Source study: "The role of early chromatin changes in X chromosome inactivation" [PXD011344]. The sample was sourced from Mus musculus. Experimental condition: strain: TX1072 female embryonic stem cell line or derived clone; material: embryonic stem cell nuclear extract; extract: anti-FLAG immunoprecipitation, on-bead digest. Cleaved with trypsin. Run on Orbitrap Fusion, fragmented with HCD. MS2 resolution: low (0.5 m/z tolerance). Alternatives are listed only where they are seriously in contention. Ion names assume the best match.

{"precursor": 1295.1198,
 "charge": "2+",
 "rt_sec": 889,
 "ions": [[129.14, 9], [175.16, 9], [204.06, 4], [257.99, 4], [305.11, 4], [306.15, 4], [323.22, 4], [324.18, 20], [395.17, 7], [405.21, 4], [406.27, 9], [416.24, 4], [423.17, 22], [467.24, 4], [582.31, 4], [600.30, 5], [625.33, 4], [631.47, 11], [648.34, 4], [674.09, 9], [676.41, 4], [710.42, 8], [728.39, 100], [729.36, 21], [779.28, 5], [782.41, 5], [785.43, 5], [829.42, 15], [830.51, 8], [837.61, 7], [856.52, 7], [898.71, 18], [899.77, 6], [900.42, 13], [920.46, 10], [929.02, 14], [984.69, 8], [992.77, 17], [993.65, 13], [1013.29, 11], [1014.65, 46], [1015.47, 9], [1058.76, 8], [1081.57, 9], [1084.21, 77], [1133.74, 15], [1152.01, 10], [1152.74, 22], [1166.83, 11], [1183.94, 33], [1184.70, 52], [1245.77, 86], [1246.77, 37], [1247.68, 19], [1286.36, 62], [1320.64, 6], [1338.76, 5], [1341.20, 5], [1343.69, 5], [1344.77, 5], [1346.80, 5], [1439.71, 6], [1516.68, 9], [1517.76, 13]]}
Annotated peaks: {"y3 +SAK": 305.11, "y4 +T": 406.27, "y6 +PQ": 631.47, "y7 +P": 728.39, "y8 +T": 829.42, "y9 +A": 900.42, "y12 +IMT": 1245.77, "y15 +GSQ": 1517.76, "y22++": 1084.21, "y23++ +V": 1133.74, "b3 +EGH": 324.18, "b4 +V": 423.17, "b7 +PGA": 648.34, "b9 +AH": 856.52, "b14": 1344.77, "y1-H2O": 129.14, "y7-H2O": 710.42, "b3-H2O": 306.15, "b4-H2O": 405.21, "b15-H2O": 1439.71, "a4": 395.17, "prec-H2O++": 1286.36, "y7 isotope": 729.36, "y8 isotope": 830.51, "y12 isotope": 1246.77}
Best candidate: EGHVPGAAHSEGSQIMTATPPQTSAK 0.99
Molecular formula: C108H173N33O39S; Theoretical neutral mass: 2588.2289 Da; Precursor error: -1.5 ppm; Matched intensity: 57%; Backbone bonds with an ion: 12 of 25; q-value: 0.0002; Species: Mus musculus; Precursor neutral mass: 2588.225 Da